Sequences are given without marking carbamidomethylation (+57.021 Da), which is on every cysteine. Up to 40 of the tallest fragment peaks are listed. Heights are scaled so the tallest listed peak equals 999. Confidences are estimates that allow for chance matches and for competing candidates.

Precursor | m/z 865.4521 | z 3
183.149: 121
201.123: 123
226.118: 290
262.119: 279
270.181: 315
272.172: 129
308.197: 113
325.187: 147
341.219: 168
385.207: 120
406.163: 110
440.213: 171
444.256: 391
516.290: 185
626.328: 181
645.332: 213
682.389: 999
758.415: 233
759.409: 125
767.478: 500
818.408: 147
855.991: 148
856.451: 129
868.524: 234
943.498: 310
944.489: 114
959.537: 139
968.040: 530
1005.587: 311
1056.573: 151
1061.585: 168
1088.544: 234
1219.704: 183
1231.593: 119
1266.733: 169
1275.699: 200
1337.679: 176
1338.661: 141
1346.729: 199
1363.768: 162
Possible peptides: {"AVVDVQFDDELPPILNALEVQNR": 0.90}
Calculated monoisotopic mass: 2593.3388 Da
Share of listed intensity explained: 40%
Bond coverage: 10 of 22
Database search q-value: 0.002
Source protein: ATP synthase subunit beta (PSYICH_LOCUS10510, A0A9P0GE64)
Measured neutral mass: 2593.334 Da
Termini: one end was not made by the enzyme
Order taken from the database: A1-V3, V5-F7, D8-L11, P13-I14, N16-A17, V20-R23
Labelled peaks: y12 2+ 682.39, b3 270.18, y8 943.50, y6 758.42, y5 645.33, y12-NH3 1346.73, y4 516.29, y11 1266.73, int. ILN 341.22, y12 1363.77, y9 1056.57, b7 759.41, b4 385.21, b11 1231.59, int. LPP 308.20

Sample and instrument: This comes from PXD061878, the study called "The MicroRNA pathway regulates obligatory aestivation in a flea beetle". The analysed material came from Psylliodes chrysocephalus. The sample: material: whole body, adult females (pool of 4). Digestion protease: trypsin. The instrument was Q Exactive, and the fragmentation method was HCD.